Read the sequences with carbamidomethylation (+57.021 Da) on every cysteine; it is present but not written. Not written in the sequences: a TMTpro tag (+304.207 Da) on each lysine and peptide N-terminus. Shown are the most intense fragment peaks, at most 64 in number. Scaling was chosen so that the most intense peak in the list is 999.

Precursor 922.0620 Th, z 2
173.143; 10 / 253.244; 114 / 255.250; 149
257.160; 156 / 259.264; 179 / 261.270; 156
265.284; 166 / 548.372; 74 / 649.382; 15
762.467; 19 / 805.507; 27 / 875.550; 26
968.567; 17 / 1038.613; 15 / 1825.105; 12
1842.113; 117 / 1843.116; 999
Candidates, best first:
1. GLSSLLYGSIPK (probable, 90%)
PTMs: only the fixed ones
Elemental formula: C73[13C]14H145N15[15N]4O23
Calculated monoisotopic mass: 1842.1112 Da
Mass error: -0.9 ppm
Intensity explained: 53%
Backbone bonds with an ion: 5 of 11
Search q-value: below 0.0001
Protein match: Tricarboxylate transport protein, mitochondrial (Slc25a1, A0A8C2N1N5)
Residues: 86-97
Neutral mass: 1842.109 Da
Residues whose order the peaks leave open: G1-S4, G8-I10, P11-K12
Labelled peaks: 548.37 -> y2, 649.38 -> b4, 762.47 -> b5, 805.51 -> y5, 875.55 -> b6, 968.57 -> y6, 1038.61 -> b7, 1843.12 -> prec

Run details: Sample species: Cricetulus griseus. The sample: run type: fraction series; strain: CHO-K1 GS; material: cells; extract: tryptic peptides, high pH reversed-phase fraction; fraction: fraction 4. The peptides result from digestion with trypsin. Source instrument: timsTOF Pro.